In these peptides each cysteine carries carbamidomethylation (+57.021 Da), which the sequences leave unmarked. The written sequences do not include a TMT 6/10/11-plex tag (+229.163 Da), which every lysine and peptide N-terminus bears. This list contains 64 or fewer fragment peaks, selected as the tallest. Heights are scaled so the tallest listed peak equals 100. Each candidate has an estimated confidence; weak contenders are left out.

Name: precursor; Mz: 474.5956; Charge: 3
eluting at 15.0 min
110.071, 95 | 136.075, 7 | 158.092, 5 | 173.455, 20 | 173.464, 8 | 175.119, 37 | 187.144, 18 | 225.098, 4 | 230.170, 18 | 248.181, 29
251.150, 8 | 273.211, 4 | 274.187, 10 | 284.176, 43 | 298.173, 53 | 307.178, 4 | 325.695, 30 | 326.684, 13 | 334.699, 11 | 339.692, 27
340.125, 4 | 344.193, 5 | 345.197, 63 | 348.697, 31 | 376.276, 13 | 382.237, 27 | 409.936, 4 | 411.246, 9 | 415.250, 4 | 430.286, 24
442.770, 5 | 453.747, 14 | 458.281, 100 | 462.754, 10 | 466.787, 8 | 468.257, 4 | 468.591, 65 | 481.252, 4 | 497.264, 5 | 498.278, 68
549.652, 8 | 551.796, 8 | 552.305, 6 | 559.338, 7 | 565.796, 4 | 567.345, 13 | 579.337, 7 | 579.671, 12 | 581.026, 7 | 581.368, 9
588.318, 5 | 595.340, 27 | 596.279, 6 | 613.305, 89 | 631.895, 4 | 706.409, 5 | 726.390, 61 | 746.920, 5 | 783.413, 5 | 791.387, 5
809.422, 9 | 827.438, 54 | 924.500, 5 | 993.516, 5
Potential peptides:
1. DLHTLDSHVR: 0.99
Modifications: only the fixed ones
Theoretical neutral mass: 1420.7626 Da
Precursor error: +1.7 ppm
Share of listed intensity explained: 72%
Bonds covered: 9 of 9
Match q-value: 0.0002
From protein: E3 ubiquitin-protein ligase UBR4 (UBR4, Q5T4S7)
Position in protein: 3229-3238
Taxon: Homo sapiens
Neutral mass: 1420.765 Da
Labelled peaks: y1 +R at 175.119, y2 +V at 274.187, y3 +H at 411.246, y4 +S at 498.278, y5 +D at 613.305, y6 +L at 726.390, y7 +T at 827.438, b1 +D at 345.197, b2 +L at 458.281, b3 +H at 595.340, b3++ at 298.173, b4++ +T at 348.697, b6 +LD at 924.500, b6++ at 462.754, y1-NH3 at 158.092, y4-NH3 at 481.252, y5-NH3 at 596.279, y7-H2O at 809.422, b4-H2O++ at 339.692, b6-H2O++ at 453.747, b7-H2O at 993.516, b7-H2O++ at 497.264, b8-H2O++ at 565.796, a2 at 430.286, a3 at 567.345, p-H2O+++ at 468.591, internal SH at 225.098, internal LH at 251.150, internal DSH at 340.125, H immonium at 110.071, whole tag at 230.170

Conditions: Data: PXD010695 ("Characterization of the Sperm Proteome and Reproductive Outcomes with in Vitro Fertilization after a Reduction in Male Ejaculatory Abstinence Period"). The origin of the sample is Homo sapiens. Conditions of this sample: material: sperm from semen; clinical group: normal. The digesting enzyme was trypsin. Acquisition: HCD on Orbitrap Fusion.